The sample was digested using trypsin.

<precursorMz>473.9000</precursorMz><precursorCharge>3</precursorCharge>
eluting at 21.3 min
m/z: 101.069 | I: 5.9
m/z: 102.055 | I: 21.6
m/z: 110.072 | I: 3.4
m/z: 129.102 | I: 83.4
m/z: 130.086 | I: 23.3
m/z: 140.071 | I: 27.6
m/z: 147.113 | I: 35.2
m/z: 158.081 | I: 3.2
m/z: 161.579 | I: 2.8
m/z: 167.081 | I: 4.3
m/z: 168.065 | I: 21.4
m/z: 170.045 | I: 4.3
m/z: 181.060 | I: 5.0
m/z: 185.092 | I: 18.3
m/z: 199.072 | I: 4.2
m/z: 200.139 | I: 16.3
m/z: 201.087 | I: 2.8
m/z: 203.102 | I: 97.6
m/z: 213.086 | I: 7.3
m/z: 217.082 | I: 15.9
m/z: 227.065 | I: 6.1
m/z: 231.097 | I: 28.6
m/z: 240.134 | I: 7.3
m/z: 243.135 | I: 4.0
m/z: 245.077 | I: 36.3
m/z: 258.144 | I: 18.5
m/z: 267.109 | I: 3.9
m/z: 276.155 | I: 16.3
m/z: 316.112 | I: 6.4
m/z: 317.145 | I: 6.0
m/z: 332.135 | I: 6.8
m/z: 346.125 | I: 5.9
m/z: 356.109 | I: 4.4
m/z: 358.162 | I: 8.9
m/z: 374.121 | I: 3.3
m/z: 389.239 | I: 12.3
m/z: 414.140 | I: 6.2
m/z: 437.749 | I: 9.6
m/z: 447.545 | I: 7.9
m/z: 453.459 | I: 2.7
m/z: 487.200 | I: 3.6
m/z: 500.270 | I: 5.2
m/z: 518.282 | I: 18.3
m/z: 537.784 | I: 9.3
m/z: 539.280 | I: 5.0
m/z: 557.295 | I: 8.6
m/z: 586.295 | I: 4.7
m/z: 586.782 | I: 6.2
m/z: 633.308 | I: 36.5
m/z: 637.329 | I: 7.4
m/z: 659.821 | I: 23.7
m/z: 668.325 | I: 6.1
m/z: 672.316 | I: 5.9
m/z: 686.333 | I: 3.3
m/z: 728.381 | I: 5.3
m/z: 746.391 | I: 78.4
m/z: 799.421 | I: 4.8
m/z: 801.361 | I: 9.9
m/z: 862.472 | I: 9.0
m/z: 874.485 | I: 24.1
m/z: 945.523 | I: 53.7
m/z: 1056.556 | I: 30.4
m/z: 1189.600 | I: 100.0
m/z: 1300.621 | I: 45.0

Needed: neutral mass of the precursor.
1418.678 Da, the result of (m/z minus 1.00728) times 3.

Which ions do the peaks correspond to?
147.11 is y1 +K; 276.16 is y2 +E; 389.24 is y3 +L; 518.28 is y4 +E; 633.31 is y5 +D; 746.39 is y6 +I; 874.49 is y7 +K; 437.75 is y7++; 945.52 is y8 +A; 537.78 is y9++ +E; 1189.60 is y10 +D; 659.82 is y11++ +E; 231.10 is b2 +TE; 346.13 is b3 +D; 129.10 is y1-H2O; 130.09 is y1-NH3; 258.14 is y2-H2O; 500.27 is y4-H2O; 728.38 is y6-H2O; 1056.56 is y9-H2O; 586.30 is y10-H2O++; 586.78 is y10-NH3++; 1300.62 is y11-H2O; 213.09 is b2-H2O; 203.10 is a2; 200.14 is int AK; 201.09 is int EA; 217.08 is int ED-CO; 227.07 is int ED-H2O; 243.14 is int EL; 245.08 is int ED; 316.11 is int DEA; 356.11 is int EDE-H2O; 358.16 is int IDE; 374.12 is int EDE; 487.20 is int DELE; 102.06 is immonium E

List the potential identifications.
TEDEAKIDELEK, secure, 99%

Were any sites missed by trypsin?
Number missed: 1, directly after K6.